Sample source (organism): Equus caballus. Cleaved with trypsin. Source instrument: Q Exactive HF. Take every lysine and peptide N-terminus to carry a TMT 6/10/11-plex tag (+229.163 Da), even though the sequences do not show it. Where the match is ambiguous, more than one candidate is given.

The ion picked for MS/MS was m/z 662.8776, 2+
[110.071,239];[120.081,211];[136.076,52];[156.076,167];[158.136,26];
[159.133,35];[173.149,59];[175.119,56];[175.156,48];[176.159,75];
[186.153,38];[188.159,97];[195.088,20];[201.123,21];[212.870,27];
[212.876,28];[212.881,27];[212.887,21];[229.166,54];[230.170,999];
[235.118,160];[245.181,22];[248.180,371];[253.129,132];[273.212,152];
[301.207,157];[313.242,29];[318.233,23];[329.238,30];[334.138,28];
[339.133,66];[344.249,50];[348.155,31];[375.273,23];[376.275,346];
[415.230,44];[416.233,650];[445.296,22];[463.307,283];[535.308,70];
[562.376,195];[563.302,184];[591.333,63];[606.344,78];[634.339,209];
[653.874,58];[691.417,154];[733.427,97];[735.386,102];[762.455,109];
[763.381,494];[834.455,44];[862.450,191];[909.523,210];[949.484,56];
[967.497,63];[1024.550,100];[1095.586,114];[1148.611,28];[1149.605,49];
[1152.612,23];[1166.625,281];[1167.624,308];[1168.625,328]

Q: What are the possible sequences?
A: ADFAEVSK
Reliability: 99%

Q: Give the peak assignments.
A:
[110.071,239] n/a;[120.081,211] imm F;[136.076,52] n/a;[156.076,167] n/a;[158.136,26] n/a;
[159.133,35] n/a;[173.149,59] n/a;[175.119,56] n/a;[175.156,48] n/a;[176.159,75] n/a;
[186.153,38] n/a;[188.159,97] n/a;[195.088,20] n/a;[201.123,21] n/a;[212.870,27] n/a;
[212.876,28] n/a;[212.881,27] n/a;[212.887,21] n/a;[229.166,54] n/a;[230.170,999] cleaved tag;
[235.118,160] n/a;[245.181,22] n/a;[248.180,371] n/a;[253.129,132] n/a;[273.212,152] a1;
[301.207,157] b1;[313.242,29] n/a;[318.233,23] n/a;[329.238,30] n/a;[334.138,28] int DFA;
[339.133,66] n/a;[344.249,50] n/a;[348.155,31] int FAE;[375.273,23] n/a;[376.275,346] y1;
[415.230,44] n/a;[416.233,650] b2;[445.296,22] y2-18;[463.307,283] y2;[535.308,70] a3;
[562.376,195] y3;[563.302,184] b3;[591.333,63] n/a;[606.344,78] a4;[634.339,209] b4;
[653.874,58] p-18^2+;[691.417,154] y4;[733.427,97] n/a;[735.386,102] a5;[762.455,109] y5;
[763.381,494] b5;[834.455,44] a6;[862.450,191] b6;[909.523,210] y6;[949.484,56] b7;
[967.497,63] n/a;[1024.550,100] y7;[1095.586,114] n/a;[1148.611,28] n/a;[1149.605,49] n/a;
[1152.612,23] n/a;[1166.625,281] n/a;[1167.624,308] n/a;[1168.625,328] n/a